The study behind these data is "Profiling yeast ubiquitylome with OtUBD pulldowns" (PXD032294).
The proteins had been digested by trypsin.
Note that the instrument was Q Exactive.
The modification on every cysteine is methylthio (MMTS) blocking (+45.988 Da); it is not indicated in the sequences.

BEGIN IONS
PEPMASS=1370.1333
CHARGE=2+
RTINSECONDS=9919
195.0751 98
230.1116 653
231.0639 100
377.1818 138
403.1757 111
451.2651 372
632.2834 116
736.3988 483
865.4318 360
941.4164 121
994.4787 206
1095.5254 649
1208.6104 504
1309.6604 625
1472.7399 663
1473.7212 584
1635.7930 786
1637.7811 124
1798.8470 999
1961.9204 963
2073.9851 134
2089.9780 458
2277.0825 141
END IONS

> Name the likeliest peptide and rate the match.
TQFSWQYYYYTLTEEGVEYLR (prob. 99%)

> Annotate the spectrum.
{"1798.8470": "y14", "1961.9204": "y15", "1635.7930": "y13", "1472.7399": "y12", "230.1116": "b2", "1095.5254": "y9", "1309.6604": "y11", "1208.6104": "y10", "736.3988": "y6", "2089.9780": "y16", "451.2651": "y3", "865.4318": "y7", "994.4787": "y8", "377.1818": "b3", "941.4164": "b7", "632.2834": "b5-H2O"}

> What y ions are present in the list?
y3, y6, y7, y8, y9, y10, y11, y12, y13, y14, y15 and y16.